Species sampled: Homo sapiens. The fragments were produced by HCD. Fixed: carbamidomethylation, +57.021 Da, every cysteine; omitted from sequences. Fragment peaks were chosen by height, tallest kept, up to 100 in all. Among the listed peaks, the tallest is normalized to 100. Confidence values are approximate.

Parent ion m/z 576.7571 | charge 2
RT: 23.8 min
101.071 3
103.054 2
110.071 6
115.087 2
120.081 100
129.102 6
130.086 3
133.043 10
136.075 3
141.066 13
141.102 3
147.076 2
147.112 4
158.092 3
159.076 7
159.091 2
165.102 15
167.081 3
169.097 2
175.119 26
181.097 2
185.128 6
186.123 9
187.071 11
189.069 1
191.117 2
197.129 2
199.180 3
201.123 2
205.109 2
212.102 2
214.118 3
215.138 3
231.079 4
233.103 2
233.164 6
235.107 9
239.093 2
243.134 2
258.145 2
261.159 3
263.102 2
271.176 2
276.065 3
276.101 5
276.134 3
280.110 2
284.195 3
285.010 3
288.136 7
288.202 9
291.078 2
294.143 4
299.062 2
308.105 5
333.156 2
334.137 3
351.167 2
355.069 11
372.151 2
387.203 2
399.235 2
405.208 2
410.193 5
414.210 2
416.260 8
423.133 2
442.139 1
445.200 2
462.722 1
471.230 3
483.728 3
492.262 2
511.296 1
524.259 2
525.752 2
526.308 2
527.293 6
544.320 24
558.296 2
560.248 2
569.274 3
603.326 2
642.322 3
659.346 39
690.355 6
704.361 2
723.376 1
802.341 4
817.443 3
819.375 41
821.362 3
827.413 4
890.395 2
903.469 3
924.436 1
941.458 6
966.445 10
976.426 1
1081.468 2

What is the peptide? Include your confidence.
ADFCDQQLR
Confidence: 99%

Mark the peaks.
101.071 [immonium Q]; 120.081 [immonium F]; 133.043 [immonium C(cam)]; 158.092 [y1-NH3]; 159.076 [a2]; 175.119 [y1]; 187.071 [b2]; 235.107 [internal-DF-CO]; 263.102 [internal-DF]; 271.176 [y2-NH3]; 276.065 [internal-CD]; 280.110 [internal-FC-CO]; 288.202 [y2]; 308.105 [internal-FC]; 334.137 [b3]; 372.151 [internal-DQQ]; 399.235 [y3-NH3]; 410.193 [y6^2]; 416.260 [y3]; 423.133 [internal-DFC]; 483.728 [y7^2]; 526.308 [y4-H2O]; 527.293 [y4-NH3]; 544.320 [y4]; 642.322 [y5-NH3]; 659.346 [y5]; 819.375 [y6]; 966.445 [y7]; 1081.468 [y8]

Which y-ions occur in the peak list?
y1, y2, y3, y4, y5, y6, y7 and y8.

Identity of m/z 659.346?
Ion: y5. m/z: 659.346. Corresponds to the last 5 residues (DQQLR), charge 1+.

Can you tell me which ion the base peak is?
mz=120.081; ion=immonium F; description=the immonium ion of phenylalanine